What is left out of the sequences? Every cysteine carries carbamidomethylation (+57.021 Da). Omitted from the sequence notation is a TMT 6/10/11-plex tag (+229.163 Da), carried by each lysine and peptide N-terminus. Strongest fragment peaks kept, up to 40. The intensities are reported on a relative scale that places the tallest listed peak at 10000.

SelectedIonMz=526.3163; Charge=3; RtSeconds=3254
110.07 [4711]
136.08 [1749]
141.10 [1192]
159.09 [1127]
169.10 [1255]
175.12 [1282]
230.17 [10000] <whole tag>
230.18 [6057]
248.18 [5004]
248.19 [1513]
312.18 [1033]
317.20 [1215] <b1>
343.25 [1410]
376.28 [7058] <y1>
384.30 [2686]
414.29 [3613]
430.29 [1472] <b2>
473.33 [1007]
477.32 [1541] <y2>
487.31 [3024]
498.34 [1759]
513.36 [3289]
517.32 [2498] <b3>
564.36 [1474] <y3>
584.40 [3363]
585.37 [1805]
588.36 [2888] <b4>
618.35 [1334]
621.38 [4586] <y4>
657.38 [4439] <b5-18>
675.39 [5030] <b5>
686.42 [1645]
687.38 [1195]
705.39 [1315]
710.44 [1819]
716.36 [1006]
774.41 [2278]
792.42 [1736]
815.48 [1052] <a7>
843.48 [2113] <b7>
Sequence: SLSASPALGSTK
How sure: firm, 99%
Mods: only the fixed ones
Mass error: +2.1 ppm
Cleavages seen: 10 of 11
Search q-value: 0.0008
Protein: NAD kinase (NADK, O95544)
Taxon: Homo sapiens
Measured neutral mass: 1575.927 Da

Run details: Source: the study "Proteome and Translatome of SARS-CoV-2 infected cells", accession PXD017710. Sample: Homo sapiens. The sample: run type: fraction series; material: cells; fraction: 6. For digestion, trypsin was used. These are HCD spectra acquired on Q Exactive HF.